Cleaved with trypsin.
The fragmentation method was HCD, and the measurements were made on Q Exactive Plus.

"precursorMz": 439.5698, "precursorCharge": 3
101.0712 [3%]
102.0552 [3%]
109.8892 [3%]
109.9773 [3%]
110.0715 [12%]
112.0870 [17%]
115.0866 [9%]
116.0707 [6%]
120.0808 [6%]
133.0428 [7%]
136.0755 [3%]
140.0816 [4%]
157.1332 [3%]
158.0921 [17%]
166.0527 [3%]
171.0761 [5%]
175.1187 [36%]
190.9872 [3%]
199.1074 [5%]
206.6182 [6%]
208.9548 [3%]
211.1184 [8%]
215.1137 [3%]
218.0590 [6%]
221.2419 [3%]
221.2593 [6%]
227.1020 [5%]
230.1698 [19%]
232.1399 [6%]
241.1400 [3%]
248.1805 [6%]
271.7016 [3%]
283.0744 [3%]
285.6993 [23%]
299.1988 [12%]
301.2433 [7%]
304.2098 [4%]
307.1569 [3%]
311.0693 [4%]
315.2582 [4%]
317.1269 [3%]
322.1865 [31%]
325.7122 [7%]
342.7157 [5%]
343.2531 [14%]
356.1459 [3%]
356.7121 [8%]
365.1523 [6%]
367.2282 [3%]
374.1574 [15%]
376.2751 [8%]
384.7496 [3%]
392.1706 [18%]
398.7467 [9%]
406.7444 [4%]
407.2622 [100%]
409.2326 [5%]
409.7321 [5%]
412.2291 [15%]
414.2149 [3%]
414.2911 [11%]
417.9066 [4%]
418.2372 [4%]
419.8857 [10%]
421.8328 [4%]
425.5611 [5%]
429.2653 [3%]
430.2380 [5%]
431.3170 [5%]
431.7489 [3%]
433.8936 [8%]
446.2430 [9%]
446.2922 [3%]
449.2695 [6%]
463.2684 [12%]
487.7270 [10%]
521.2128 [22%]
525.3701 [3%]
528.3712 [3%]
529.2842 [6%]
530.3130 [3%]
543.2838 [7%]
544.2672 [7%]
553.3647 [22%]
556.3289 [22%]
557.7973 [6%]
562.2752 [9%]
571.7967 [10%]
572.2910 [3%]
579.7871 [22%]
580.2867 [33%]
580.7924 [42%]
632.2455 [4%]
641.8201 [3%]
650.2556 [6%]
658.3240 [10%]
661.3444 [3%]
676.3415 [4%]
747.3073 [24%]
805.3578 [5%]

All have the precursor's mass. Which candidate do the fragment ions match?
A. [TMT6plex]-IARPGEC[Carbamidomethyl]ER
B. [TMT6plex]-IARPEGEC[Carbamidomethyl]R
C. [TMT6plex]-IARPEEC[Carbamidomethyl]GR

Candidate C, [TMT6plex]-IARPEEC[Carbamidomethyl]GR. Matched b and y ions per candidate: 9 for A, 11 for B and 15 for C.

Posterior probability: 0.99
Explained peaks:
mz,ion
175.1187,y1
232.1399,y2
392.1706,y3
521.2128,y4
650.2556,y5
747.3073,y6
374.1574,y6^2
487.7270,y8^2
343.2531,b1
414.2911,b2
285.6993,b3^2
398.7467,b5^2
463.2684,b6^2
543.2838,b7^2
571.7967,b8^2
158.0921,y1-17
215.1137,y2-17
632.2455,y5-18
365.1523,y6-18^2
553.3647,b3-17
325.7122,b4-17^2
315.2582,a1
433.8936,parent-17^3
356.1459,int. PEE
102.0552,immonium E
112.0870,immonium R-17
133.0428,immonium C(cam)
230.1698,tag ion